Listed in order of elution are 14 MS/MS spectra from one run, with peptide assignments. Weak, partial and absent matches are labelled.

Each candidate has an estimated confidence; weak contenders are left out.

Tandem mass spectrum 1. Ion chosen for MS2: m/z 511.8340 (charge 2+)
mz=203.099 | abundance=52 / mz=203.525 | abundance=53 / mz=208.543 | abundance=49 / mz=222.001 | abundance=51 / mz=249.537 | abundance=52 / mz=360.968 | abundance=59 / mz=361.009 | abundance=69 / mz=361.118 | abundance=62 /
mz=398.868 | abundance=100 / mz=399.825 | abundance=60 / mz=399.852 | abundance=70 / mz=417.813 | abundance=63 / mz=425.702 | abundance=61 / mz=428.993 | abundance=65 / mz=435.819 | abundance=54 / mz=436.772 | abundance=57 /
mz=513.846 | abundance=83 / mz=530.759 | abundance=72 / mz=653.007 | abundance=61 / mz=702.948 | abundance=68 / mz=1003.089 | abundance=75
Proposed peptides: unassigned
Measured neutral mass: 1021.653 Da

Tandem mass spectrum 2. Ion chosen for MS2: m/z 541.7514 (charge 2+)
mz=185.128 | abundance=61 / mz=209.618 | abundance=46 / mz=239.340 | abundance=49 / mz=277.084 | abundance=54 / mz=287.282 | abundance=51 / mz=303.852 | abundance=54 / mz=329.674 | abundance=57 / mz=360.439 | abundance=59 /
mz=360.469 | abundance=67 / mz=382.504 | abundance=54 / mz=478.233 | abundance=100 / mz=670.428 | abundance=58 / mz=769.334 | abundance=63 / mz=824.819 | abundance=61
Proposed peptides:
#1 ALESAM(ox)AM(ox)AR (weak)
Measured neutral mass: 1081.488 Da
Marked peaks: y7 = 769.334, b2 = 185.128

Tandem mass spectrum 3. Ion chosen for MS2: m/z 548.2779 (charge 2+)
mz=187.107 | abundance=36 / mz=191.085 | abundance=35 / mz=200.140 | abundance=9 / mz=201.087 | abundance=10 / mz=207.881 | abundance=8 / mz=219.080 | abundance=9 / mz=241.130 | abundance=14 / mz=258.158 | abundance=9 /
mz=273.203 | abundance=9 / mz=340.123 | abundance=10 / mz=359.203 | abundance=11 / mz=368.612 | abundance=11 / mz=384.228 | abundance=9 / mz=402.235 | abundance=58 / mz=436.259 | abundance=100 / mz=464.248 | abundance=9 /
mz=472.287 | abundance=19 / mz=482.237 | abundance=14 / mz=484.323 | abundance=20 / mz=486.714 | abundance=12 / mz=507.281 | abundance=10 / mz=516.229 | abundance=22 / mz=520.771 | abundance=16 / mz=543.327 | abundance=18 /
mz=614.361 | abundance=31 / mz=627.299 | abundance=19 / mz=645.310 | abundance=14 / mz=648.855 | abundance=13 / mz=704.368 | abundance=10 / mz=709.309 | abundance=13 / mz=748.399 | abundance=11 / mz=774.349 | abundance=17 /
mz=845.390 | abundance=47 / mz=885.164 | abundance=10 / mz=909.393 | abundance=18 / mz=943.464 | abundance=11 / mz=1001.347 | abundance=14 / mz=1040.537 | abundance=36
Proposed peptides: unassigned
Measured neutral mass: 1094.541 Da

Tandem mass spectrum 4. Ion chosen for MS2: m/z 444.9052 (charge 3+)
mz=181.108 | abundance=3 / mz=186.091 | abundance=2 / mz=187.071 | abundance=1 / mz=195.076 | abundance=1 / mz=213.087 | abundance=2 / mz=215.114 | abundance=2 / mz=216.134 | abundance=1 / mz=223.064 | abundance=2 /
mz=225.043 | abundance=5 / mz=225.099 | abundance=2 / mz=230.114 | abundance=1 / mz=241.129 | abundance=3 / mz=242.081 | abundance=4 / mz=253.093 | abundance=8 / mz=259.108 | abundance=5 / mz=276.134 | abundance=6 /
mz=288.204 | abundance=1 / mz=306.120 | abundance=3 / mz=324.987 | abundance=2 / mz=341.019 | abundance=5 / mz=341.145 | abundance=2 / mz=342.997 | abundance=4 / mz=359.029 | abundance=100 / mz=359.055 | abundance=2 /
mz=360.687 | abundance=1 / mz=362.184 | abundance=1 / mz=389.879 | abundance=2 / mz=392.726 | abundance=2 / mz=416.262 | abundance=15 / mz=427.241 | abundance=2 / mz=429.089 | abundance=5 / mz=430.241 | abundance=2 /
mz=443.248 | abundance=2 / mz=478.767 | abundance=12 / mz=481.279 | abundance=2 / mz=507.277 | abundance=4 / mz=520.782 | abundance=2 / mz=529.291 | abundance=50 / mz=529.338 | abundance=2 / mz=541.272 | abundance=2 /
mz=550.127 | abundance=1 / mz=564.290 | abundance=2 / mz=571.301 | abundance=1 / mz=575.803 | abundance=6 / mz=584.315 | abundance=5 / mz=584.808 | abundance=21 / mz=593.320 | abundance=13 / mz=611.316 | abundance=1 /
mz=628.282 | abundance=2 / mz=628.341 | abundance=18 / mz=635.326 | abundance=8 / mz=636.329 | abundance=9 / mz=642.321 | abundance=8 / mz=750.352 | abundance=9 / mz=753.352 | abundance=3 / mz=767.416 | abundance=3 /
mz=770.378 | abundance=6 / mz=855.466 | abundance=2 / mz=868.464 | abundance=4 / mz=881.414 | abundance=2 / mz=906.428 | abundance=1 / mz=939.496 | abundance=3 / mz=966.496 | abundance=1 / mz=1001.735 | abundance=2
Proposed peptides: no reliable match
Measured neutral mass: 1331.694 Da

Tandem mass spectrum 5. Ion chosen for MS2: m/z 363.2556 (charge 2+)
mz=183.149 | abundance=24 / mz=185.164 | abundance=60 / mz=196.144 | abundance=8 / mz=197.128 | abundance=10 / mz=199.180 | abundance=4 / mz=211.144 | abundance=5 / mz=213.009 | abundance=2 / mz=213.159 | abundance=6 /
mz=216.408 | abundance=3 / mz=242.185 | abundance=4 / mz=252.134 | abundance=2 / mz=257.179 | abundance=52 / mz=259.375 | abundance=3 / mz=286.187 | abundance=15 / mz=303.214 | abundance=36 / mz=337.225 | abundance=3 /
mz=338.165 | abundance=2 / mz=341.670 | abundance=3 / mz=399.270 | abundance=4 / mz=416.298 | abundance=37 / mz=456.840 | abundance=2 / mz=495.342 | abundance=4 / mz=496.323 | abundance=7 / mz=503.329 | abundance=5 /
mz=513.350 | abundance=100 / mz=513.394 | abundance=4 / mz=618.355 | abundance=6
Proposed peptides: unassigned
Measured neutral mass: 724.497 Da

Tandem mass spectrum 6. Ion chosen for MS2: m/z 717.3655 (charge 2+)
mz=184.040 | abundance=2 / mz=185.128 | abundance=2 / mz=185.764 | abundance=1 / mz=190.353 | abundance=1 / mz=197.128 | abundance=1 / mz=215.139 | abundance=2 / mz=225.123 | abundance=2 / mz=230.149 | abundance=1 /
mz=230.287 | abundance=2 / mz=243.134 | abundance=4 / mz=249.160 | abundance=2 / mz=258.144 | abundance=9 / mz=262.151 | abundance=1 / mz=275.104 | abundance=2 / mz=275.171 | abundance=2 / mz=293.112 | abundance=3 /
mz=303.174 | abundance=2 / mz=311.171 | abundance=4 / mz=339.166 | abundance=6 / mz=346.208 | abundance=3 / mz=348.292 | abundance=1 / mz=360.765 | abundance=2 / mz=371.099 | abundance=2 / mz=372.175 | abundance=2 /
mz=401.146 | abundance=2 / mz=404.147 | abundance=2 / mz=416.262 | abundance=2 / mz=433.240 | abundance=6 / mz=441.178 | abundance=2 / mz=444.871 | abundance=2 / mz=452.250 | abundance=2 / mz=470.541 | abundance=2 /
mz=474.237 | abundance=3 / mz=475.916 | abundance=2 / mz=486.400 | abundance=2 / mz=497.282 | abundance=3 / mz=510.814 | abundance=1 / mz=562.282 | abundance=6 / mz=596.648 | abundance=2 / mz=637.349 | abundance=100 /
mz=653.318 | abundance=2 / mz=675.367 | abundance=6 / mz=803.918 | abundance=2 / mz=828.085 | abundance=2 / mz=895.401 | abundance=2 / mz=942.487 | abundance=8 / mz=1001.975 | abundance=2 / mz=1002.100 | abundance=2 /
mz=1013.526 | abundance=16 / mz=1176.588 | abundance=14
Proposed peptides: no reliable match
Measured neutral mass: 1432.716 Da

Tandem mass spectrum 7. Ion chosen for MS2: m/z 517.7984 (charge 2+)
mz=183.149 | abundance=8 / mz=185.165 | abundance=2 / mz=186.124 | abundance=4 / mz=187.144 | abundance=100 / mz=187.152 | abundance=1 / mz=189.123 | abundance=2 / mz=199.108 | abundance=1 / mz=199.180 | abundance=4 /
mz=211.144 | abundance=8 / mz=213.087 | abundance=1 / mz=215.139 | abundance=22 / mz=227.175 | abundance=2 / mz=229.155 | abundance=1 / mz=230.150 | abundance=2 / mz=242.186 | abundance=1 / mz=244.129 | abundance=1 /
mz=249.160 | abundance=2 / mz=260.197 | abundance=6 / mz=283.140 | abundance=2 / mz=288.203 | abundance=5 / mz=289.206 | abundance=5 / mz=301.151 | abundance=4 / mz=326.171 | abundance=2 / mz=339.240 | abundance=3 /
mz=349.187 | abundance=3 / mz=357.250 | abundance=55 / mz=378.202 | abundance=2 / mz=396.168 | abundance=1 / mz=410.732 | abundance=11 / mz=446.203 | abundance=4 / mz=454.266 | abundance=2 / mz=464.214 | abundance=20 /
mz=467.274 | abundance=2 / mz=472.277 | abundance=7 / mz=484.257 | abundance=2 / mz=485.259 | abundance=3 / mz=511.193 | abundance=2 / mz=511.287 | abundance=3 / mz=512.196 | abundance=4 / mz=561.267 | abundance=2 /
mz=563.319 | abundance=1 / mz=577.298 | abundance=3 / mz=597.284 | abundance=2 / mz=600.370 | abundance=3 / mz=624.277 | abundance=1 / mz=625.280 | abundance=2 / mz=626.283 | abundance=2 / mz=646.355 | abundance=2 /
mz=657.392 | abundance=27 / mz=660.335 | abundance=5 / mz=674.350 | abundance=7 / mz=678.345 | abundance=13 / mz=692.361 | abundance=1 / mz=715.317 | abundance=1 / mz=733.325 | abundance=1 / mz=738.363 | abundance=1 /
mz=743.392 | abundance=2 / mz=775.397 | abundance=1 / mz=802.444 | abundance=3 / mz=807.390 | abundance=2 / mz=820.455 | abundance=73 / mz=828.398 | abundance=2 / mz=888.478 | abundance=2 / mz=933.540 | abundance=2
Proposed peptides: no confident match
Measured neutral mass: 1033.582 Da

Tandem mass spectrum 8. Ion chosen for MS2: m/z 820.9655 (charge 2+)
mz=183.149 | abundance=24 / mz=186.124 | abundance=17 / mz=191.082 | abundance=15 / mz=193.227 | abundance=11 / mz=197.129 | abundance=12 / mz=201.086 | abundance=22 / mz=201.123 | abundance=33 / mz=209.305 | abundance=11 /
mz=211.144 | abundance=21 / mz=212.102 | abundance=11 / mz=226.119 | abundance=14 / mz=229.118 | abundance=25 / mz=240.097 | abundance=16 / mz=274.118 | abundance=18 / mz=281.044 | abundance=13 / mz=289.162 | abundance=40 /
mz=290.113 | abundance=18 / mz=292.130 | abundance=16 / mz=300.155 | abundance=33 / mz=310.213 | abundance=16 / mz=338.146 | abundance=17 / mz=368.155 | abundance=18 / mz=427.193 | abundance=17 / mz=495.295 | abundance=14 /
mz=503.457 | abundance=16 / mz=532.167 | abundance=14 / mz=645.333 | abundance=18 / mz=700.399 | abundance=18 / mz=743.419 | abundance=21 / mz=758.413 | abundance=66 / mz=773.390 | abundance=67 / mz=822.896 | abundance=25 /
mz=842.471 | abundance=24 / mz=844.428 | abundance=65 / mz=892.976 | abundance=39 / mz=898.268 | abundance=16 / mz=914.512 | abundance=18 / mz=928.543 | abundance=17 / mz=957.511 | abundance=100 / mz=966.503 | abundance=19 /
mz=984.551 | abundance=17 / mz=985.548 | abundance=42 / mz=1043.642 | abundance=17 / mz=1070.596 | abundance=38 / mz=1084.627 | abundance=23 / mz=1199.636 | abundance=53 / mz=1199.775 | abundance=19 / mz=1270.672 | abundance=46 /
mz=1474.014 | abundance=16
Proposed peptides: no confident match
Measured neutral mass: 1639.916 Da

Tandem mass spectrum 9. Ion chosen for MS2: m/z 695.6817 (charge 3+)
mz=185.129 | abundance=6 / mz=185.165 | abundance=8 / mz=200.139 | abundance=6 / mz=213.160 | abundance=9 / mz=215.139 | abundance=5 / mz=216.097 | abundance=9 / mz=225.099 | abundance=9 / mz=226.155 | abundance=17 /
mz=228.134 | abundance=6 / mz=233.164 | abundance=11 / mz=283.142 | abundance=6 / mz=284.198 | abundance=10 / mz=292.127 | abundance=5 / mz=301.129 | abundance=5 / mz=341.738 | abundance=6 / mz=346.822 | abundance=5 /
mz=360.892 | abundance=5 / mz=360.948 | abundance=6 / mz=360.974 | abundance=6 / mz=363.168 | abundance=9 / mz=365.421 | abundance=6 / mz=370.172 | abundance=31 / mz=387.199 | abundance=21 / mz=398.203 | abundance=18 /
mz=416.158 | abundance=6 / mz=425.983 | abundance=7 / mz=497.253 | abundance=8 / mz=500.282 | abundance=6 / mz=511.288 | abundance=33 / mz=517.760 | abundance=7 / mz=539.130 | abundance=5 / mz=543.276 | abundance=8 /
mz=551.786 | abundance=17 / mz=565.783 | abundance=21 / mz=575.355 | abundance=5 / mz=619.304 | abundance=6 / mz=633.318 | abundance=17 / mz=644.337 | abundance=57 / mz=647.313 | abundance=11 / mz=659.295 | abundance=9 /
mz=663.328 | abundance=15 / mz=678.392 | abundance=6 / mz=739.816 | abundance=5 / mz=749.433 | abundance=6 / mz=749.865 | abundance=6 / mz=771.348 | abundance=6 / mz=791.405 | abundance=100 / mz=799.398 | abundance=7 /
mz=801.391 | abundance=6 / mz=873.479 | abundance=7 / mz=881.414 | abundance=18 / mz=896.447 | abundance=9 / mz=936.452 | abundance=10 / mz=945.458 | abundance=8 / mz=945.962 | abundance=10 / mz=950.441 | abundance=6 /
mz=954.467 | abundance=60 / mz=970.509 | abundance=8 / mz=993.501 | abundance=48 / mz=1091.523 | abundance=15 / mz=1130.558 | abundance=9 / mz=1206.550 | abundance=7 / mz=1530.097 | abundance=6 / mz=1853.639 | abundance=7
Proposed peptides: no reliable match
Measured neutral mass: 2084.023 Da

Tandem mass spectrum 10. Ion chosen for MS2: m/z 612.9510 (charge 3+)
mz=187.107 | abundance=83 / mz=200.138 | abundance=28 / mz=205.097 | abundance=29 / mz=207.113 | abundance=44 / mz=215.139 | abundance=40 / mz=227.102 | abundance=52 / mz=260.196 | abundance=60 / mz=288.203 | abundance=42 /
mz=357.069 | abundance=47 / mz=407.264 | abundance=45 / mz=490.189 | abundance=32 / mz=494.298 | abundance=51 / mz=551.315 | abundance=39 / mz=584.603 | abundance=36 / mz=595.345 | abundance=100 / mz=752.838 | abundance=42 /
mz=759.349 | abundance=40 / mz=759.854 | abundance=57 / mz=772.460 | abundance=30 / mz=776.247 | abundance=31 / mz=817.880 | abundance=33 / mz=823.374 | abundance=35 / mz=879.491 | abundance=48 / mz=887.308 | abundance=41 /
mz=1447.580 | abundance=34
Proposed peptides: unknown
Measured neutral mass: 1835.831 Da

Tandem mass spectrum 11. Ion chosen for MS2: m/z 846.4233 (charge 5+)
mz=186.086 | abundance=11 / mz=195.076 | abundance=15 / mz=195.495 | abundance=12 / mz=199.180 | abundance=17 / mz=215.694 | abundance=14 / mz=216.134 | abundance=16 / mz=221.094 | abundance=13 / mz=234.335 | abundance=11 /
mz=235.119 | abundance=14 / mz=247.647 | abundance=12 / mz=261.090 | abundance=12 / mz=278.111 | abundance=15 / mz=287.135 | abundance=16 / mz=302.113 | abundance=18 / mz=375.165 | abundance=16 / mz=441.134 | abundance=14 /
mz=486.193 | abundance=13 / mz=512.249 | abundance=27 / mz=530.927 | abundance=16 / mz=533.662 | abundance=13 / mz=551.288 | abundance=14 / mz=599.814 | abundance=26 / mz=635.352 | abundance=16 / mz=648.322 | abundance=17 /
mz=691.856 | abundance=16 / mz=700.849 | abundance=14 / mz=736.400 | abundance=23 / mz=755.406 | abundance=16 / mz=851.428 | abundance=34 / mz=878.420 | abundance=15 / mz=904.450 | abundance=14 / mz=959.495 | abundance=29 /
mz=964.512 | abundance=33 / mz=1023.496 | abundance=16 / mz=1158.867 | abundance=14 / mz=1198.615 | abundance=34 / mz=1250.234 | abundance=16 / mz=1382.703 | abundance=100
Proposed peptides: no peptide assigned
Measured neutral mass: 4227.080 Da

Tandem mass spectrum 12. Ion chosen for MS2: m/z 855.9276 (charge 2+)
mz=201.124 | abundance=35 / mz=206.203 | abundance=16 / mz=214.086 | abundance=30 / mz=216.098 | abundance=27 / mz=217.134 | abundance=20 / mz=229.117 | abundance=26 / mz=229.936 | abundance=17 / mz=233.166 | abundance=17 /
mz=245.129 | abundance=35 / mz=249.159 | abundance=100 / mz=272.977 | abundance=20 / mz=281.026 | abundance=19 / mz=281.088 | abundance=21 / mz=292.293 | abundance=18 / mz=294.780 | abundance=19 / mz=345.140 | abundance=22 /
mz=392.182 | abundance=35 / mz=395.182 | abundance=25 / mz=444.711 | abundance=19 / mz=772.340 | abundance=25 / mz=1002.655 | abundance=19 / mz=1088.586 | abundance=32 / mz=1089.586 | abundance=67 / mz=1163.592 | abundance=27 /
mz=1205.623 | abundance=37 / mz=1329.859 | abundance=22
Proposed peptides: no reliable match
Measured neutral mass: 1709.841 Da

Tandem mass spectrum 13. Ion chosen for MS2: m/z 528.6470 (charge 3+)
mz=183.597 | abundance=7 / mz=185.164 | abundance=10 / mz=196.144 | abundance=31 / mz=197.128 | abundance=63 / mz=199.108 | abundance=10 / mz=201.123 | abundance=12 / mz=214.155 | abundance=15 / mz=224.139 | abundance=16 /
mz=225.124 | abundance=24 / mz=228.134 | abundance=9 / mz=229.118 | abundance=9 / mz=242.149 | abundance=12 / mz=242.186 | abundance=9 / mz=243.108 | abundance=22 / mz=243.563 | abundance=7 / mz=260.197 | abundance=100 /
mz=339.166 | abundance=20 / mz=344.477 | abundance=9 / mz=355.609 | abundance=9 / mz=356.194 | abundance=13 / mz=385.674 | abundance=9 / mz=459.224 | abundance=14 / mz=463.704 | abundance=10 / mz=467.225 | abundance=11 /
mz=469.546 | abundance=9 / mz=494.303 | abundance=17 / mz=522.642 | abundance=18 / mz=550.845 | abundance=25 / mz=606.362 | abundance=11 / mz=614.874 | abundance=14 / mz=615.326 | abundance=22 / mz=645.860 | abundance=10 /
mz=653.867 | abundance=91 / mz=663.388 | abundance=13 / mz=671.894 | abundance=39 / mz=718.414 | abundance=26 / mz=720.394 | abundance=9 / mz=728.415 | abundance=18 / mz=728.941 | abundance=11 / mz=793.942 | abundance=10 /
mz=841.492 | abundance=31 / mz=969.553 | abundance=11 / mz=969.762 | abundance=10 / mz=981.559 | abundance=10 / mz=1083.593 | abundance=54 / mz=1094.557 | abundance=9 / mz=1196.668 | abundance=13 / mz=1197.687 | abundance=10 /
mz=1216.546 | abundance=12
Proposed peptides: no reliable match
Measured neutral mass: 1582.919 Da

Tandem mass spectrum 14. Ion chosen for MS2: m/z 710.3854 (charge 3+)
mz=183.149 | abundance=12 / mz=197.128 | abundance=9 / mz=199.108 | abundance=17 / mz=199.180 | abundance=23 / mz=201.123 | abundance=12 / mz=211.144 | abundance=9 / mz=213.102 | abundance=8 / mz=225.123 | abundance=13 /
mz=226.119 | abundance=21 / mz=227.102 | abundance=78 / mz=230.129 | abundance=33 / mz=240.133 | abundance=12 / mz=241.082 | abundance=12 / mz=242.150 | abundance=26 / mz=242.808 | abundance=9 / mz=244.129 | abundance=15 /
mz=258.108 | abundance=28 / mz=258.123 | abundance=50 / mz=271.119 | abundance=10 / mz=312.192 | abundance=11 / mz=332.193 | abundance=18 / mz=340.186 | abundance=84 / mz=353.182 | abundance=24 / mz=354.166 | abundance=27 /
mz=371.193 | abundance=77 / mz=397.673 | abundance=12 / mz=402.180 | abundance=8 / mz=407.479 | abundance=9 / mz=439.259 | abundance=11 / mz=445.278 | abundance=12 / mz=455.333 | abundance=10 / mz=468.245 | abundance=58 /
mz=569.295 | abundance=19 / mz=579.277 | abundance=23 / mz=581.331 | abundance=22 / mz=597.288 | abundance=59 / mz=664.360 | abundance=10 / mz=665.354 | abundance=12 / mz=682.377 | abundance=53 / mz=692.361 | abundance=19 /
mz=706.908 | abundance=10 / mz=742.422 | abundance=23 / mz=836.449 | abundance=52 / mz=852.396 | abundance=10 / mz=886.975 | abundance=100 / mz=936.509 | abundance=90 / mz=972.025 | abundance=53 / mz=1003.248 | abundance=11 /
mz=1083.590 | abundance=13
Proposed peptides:
#1 WAVTGMAQAIRNEVASLGVR (strong)
Modified residues: none | Chemical formula: C92H153N29O27S | Bonds covered: 6 of 19 | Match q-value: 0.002 | Measured neutral mass: 2128.134 Da
Marked peaks: y13++ = 706.908, y14++ = 742.422, y16++ = 836.449, y17++ = 886.975, y18++ = 936.509, y19++ = 972.025, b2 = 258.123, y10-NH3 = 1083.590, a2 = 230.129, internal MAQA = 402.180

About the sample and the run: This one is from Chlorobaculum tepidum TLS. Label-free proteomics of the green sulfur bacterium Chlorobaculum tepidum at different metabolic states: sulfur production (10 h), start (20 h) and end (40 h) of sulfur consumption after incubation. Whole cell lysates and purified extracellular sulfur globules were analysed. Sample details: material: whole cell lysate; time: 40 hours post incubation. The protease used was trypsin. Tandem mass spectra were obtained by HCD.